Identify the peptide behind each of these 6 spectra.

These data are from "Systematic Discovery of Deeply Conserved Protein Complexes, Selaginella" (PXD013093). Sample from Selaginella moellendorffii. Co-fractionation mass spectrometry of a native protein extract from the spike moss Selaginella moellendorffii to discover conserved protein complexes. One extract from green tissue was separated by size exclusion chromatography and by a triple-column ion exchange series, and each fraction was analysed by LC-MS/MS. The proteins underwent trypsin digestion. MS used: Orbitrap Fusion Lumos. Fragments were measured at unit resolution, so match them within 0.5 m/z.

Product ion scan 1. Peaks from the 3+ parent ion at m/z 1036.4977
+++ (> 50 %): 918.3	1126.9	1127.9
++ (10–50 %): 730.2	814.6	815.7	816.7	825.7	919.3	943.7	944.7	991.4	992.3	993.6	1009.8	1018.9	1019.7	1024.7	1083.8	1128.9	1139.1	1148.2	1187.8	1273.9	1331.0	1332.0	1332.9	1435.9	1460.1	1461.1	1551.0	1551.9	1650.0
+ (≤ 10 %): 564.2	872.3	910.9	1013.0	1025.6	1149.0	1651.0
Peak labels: 815.7 y7, 1126.9 y10, 564.2 y10^2+, 1273.9 y11, 1331.0 y12, 730.2 y13^2+, 910.9 y16^2+, 814.6 b8, 943.7 b9, 1187.8 b11, 1435.9 b13, 1551.0 b14, 1650.0 b15, 825.7 b15^2+, 918.3 b17^2+, 816.7 y7 13C, 1127.9 y10 13C, 1332.0 y12 13C, 1551.9 b14 13C, 1651.0 b15 13C
Peptide matches:
  LDATANDIEDETFDVQGFPTLYLYTGAK | 90%
From protein: Protein disulfide-isomerase (SELMODRAFT_142613, D8R0G0)
Measured neutral mass: 3106.471 Da

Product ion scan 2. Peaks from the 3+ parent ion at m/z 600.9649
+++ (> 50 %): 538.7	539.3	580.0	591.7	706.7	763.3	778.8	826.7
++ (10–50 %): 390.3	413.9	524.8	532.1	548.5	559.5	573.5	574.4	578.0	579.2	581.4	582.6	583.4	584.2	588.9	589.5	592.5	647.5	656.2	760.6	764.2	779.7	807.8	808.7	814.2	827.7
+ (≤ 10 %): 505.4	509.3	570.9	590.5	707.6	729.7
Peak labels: 532.1 y4, 760.6 y6, 548.5 y9^2+, 656.2 y11^2+, 706.7 y12^2+, 763.3 y13^2+, 390.3 b3, 578.0 b10^2+, 814.2 b14^2+
Peptide matches:
  M[+15.9949]EITSKPTHLDEIDR | 99%
Measured neutral mass: 1799.873 Da

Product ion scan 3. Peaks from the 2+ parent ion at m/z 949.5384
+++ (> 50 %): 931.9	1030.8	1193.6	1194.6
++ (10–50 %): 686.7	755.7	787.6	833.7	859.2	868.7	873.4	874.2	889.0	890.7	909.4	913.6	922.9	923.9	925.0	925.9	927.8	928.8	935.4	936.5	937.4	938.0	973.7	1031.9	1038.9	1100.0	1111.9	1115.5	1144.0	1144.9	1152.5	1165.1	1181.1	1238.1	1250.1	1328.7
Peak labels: 686.7 y6, 787.6 y7, 973.7 y8, 1030.8 y9, 1144.0 y10, 755.7 b8, 868.7 b9, 925.9 b10, 1111.9 b11, 1031.9 y9 13C, 1144.9 y10 13C
Peptide matches:
  ILGSAAELIGWTPLVETK | 90%
From protein: Cysteine synthase (SELMODRAFT_186442, D8T8M1)
Measured neutral mass: 1897.062 Da

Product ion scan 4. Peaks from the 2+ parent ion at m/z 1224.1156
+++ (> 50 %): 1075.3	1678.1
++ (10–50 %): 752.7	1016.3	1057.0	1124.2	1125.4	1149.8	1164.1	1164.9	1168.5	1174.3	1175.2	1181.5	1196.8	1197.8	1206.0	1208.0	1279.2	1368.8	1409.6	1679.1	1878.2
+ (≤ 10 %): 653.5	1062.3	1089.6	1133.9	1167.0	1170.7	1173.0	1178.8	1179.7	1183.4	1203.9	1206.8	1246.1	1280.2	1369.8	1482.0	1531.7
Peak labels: 1196.8 y12, 1368.8 y14, 1482.0 y15, 1678.1 y17, 1878.2 y19, 1178.8 y12-18, 752.7 b8-18, 1369.8 y14 13C, 1679.1 y17 13C
Peptide matches:
  NITAAVSIPVIGDGDAGYGNAMNVK | 90%
Measured neutral mass: 2446.217 Da

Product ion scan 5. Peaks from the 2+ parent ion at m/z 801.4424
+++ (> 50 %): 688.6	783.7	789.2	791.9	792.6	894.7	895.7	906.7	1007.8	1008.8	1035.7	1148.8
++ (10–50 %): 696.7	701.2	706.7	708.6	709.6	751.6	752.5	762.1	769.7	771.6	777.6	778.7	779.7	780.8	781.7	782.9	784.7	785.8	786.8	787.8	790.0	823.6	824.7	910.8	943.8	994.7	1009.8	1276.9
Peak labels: 906.7 y8, 1035.7 y9, 1148.8 y10, 1276.9 y12, 688.6 y13^2+, 696.7 b7, 792.6 precursor-18^2+
Peptide matches:
  ILVGALETTDVDSLR | 90%
Measured neutral mass: 1600.870 Da

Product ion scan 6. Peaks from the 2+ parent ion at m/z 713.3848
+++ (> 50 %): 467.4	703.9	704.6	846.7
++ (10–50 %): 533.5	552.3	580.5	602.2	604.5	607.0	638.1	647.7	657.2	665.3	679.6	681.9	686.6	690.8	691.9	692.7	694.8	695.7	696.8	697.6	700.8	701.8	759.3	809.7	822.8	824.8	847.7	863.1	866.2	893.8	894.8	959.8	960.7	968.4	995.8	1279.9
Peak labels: 533.5 y5, 604.5 y6, 846.7 y8, 959.8 y9, 467.4 b5, 580.5 b6, 822.8 b8, 893.8 b9, 1279.9 b13, 704.6 precursor-18^2+, 847.7 y8 13C, 894.8 b9 13C, 960.7 y9 13C
Peptide matches:
  [-17.0265]-QGINAIELASEGLK | 90%
Measured neutral mass: 1424.755 Da